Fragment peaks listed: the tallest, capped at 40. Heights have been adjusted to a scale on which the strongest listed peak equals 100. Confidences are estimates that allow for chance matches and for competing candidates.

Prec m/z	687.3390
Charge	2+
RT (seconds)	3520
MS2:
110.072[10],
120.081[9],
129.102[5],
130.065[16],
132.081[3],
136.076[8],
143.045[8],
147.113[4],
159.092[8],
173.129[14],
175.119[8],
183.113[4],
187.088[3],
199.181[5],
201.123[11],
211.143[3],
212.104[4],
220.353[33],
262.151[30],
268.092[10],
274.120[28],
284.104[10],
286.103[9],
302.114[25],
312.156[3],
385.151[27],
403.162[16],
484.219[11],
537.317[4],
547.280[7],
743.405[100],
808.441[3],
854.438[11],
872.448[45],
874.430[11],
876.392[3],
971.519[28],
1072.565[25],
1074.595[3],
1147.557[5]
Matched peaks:
y7	743.405
y8	872.448
y2	262.151
y9	971.519
a2	274.120
b3-H2O	385.151
b2	302.114
y10	1072.565
b3	403.162
int TV-CO	173.129
b4-H2O	484.219
y8-H2O	854.438
int TV	201.123
b2-H2O	284.104
y1	175.119
imm(W)	159.092
y5	547.280
int TV-H2O	183.113
Best candidate: DWTVEPVGLDSR, 0.99
Mods: none; Chemical formula: C60H92N16O21; Calculated monoisotopic mass: 1372.6623 Da; Precursor mass error: +0.8 ppm; Bonds covered: 7 of 11; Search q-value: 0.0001; Measured neutral mass: 1372.663 Da; Order taken from the database: D1-W2, P6-V7, G8-D10

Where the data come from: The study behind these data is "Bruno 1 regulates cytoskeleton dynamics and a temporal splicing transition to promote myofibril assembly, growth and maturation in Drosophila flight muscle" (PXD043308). organism=Drosophila melanogaster. Experimental condition: material: flight muscle. The enzyme used for digestion was trypsin. Which instrument and fragmentation? Q Exactive HF and HCD.